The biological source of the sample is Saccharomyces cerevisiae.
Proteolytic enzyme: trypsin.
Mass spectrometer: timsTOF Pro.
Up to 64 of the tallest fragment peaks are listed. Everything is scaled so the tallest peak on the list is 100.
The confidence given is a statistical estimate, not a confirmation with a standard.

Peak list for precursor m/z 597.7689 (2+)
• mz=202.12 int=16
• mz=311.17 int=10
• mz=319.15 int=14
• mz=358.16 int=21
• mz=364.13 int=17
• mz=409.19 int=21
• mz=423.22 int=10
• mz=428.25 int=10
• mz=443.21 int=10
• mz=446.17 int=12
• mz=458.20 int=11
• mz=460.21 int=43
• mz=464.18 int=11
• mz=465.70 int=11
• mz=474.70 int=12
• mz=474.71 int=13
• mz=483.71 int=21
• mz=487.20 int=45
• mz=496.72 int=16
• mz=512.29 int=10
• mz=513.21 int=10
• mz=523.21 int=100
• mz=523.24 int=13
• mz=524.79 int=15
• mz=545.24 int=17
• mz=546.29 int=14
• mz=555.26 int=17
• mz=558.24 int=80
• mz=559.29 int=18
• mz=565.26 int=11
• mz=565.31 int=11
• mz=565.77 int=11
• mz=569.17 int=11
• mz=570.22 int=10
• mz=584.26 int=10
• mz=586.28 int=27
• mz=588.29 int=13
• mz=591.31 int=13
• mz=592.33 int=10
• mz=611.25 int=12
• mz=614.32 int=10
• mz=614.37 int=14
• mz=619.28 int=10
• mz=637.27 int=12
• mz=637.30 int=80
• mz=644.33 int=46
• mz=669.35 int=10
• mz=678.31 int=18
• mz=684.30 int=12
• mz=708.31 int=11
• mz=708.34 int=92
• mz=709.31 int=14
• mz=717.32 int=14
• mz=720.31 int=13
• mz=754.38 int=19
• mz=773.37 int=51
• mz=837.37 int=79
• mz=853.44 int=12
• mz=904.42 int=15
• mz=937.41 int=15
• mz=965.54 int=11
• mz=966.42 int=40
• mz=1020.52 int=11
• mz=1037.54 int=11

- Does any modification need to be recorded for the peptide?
  Yes, it has oxidation on M9.

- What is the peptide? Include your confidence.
  DLEEALDSM(ox)R
Estimated confidence: firm
Also possible: none

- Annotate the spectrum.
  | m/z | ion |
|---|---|
| 319.15 | y5 2+ |
| 358.16 | b3 |
| 409.19 | y3 |
| 460.21 | y4-CH4SO |
| 474.71 | y8-H2O 2+ |
| 483.71 | y8 2+ |
| 487.20 | b4 |
| 558.24 | b5 |
| 565.77 | precursor-CH4SO 2+ |
| 619.28 | y5-H2O |
| 637.30 | y5 |
| 644.33 | y6-CH4SO |
| 708.34 | y6 |
| 773.37 | y7-CH4SO |
| 837.37 | y7 |
| 966.42 | y8 |